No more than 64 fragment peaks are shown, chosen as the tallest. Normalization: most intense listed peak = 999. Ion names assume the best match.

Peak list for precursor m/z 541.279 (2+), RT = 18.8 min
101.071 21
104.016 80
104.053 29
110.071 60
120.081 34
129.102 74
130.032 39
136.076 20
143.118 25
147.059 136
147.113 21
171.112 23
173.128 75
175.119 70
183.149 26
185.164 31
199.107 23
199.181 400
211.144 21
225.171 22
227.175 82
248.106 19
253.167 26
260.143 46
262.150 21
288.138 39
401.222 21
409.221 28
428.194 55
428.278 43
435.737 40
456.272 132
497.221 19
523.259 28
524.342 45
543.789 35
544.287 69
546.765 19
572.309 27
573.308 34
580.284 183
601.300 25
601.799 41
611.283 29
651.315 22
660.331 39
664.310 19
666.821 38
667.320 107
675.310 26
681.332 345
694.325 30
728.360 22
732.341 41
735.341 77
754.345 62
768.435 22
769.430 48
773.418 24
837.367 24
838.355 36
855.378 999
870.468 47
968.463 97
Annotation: 175.119 is y1 +R; 262.150 is y2 +S; 409.221 is y3 +F; 523.259 is y4 +N; 580.284 is y5 +G; 681.332 is y6 +T; 855.378 is y7 +C[Propionamide]; 428.194 is y7^2+; 968.463 is y8 +I; 227.175 is b2 +II; 401.222 is b3 +C[Propionamide]; 664.310 is y6-NH3; 837.367 is y7-H2O; 838.355 is y7-NH3; 199.181 is a2; 260.143 is internal IC[Propionamide]-CO; 288.138 is internal IC[Propionamide]; 120.081 is imm(F)
Putative peptide: IIC[Propionamide]TGNFSR, 90%
Modified residues: propionamide on C3; Molecular formula: C46H76N14O14S; Calculated mass: 1080.5386 Da; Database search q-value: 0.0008; Observed mass: 1080.543 Da; Order not fixed by the main ion series: none

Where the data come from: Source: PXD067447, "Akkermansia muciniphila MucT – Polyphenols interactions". The sample is from Akkermansia muciniphila ATCC BAA-835. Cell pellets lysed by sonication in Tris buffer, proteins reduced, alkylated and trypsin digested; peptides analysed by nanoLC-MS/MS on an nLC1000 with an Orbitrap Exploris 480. The sample: strain: MucT (ATCC BAA-835); material: cells; medium: basal medium; treatment: vehicle control; time: 21 h. Digestion: trypsin. Fragmentation: HCD; instrument: Orbitrap Exploris 480.